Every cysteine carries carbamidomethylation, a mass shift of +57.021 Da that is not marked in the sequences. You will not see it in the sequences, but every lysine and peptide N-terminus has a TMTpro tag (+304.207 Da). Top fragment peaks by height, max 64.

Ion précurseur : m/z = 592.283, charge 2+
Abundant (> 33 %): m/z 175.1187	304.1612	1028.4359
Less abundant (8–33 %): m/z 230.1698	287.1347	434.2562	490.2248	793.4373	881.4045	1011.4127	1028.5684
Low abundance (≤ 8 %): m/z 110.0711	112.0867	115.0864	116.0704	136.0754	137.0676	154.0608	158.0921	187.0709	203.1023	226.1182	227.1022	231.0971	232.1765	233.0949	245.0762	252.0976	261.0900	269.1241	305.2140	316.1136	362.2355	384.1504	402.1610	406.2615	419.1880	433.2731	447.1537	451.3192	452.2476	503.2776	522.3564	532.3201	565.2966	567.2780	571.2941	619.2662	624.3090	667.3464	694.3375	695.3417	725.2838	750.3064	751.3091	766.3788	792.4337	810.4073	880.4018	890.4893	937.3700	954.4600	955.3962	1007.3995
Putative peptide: EMEADER
Probability correct: 99%
Runners-up: none
Elemental formula: C41[13C]7H79N11[15N]2O19S; Monoisotopic mass: 1182.5511 Da; Share of listed intensity explained: 46%; Bonds covered: 6 of 6; Species: Mus musculus; Residues whose order the peaks leave open: none
Matched peaks:
112.09 immonium R-NH3
158.09 y1-NH3
175.12 y1
187.07 int AD
233.09 int ME-CO
245.08 int DE
261.09 int ME
287.13 y2-NH3
304.16 y2
305.21 whole tag
316.11 int EAD
402.16 y3-NH3
406.26 a1
419.19 y3
434.26 b1
447.15 int MEAD
490.22 y4
565.30 b2
619.27 y5
694.34 b3
750.31 y6
880.40 b5

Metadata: Species of origin: Mus musculus. Experimental condition: material: chondrocytes; extract: total protein (unenriched); fraction: 01. Proteolysis: trypsin. Note that the instrument was Orbitrap Fusion Lumos.